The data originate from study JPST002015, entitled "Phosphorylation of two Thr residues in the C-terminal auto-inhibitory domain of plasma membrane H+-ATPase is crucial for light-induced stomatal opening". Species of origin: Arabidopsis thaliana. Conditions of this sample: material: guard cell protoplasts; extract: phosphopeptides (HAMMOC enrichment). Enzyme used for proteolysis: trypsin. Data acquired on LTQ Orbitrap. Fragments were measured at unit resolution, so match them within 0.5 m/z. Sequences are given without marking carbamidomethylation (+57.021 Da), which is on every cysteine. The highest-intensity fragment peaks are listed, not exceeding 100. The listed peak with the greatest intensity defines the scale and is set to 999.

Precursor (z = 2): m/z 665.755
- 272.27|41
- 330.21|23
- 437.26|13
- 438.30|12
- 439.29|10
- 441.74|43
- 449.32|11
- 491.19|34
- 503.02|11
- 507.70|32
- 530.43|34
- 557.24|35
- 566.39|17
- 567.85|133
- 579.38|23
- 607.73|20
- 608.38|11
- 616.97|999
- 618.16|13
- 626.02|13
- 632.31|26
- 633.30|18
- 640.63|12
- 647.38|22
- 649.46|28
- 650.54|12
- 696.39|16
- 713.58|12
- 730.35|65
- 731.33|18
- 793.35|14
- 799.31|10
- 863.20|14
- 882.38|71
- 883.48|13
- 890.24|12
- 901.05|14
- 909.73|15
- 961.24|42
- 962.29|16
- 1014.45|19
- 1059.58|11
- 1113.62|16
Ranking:
- [Acetyl]-MFLS[Phospho]PGHS[Phospho]PR: 99%
PTMs: acetylation on the N-terminus, phosphorylation on S4 and phosphorylation on S8; Calculated mass: 1329.4978 Da; Explained intensity: 61%; Bond coverage: 3 of 9; From protein: DGCR14-like protein (F17A17.13, Q9S7V6)
Identified fragments: 272.27 is y2 | 579.38 is y9²⁺ | 616.97 is prec-H3PO4²⁺ | 632.31 is y6-H3PO4 | 730.35 is y6 | 731.33 is y6 M+1 | 799.31 is y7-H3PO4 | 961.24 is b8-H3PO4 | 962.29 is b8-H3PO4 M+1